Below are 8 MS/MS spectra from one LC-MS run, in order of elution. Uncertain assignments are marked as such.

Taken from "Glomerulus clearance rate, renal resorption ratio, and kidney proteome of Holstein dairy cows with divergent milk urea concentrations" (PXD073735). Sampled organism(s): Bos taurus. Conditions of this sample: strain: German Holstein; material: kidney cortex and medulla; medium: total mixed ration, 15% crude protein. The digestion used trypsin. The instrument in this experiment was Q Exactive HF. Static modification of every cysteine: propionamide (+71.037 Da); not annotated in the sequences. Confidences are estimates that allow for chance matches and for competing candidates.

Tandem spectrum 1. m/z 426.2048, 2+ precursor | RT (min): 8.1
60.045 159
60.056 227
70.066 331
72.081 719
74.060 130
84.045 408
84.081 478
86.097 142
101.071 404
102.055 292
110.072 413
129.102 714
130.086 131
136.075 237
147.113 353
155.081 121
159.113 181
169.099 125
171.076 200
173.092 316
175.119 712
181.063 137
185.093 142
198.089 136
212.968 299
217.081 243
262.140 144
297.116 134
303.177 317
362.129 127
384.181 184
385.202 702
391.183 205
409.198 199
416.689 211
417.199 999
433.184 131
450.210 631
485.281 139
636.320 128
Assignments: imm(S) at 60.045, imm(V) at 72.081, imm(Q-NH3) at 84.045, a1 at 101.071, y1 at 175.119, b2-H2O at 198.089, y2 at 303.177, b4-H2O at 384.181, prec-H2O++ at 417.199, y3-NH3 at 433.184, y3 at 450.210, y4-CH4SO at 485.281, y5 at 636.320
Peptide: QSSVM[Oxidation]QR
Probability correct: 60%
Observed mass: 850.395 Da

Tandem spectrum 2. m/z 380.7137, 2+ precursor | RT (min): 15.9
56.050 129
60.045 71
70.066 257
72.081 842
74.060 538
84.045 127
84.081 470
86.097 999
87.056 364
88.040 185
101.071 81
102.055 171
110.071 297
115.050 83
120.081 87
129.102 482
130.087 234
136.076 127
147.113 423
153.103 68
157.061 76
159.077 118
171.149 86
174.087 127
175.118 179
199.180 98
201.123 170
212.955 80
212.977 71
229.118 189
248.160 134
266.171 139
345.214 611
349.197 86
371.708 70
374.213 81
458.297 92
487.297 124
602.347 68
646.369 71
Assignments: no ion series assigned
Peptide: unassigned
Observed mass: 759.413 Da

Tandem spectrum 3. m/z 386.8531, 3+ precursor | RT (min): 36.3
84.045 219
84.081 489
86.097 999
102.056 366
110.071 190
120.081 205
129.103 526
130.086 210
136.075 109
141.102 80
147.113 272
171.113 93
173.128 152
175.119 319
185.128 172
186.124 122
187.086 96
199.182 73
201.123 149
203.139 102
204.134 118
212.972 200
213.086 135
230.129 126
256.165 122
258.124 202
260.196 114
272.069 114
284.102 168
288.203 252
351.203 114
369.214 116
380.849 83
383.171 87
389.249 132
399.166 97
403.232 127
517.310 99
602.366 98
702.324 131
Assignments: no ion series assigned
Peptide: no reliable match
Observed mass: 1157.537 Da

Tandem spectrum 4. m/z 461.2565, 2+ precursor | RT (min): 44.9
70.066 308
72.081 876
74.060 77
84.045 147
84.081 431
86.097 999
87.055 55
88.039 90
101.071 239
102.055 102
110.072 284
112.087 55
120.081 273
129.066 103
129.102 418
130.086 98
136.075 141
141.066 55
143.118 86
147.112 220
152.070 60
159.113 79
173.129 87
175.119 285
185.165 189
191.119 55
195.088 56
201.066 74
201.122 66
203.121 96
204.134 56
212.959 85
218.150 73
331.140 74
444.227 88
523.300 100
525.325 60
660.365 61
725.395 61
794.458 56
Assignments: no ion series assigned
Peptide: no confident match
Observed mass: 920.498 Da

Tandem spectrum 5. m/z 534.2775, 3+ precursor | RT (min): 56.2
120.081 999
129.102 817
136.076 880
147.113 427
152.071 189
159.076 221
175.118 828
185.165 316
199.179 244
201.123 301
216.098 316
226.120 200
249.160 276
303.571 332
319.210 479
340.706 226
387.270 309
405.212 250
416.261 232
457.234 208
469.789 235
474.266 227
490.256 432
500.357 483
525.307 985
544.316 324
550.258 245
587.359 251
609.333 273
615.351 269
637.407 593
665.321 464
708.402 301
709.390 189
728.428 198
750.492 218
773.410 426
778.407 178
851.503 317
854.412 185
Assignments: no ion series assigned
Peptide: none found
Observed mass: 1599.811 Da

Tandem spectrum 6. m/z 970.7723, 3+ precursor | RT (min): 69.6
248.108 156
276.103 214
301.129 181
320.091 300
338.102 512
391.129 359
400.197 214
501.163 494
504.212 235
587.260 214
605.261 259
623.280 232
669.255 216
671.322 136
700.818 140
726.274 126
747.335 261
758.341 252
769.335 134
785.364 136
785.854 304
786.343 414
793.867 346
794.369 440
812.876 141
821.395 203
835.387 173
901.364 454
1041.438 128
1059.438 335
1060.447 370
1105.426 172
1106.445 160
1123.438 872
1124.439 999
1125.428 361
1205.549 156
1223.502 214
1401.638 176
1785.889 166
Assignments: no ion series assigned
Peptide: none found
Observed mass: 2909.295 Da

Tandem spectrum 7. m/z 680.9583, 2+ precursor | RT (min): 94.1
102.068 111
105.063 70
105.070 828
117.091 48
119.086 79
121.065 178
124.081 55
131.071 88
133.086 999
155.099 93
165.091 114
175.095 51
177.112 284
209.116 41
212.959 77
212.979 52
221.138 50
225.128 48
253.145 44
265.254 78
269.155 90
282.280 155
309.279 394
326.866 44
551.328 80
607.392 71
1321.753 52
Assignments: no ion series assigned
Peptide: unknown
Observed mass: 1359.902 Da

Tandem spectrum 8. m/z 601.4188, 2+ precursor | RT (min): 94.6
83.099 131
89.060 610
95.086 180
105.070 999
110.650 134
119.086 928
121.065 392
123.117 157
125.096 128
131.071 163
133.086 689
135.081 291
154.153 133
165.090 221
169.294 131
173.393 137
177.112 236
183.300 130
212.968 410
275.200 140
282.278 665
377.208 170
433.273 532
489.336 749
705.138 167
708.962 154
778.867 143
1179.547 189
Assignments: no ion series assigned
Peptide: no reliable match
Observed mass: 1200.823 Da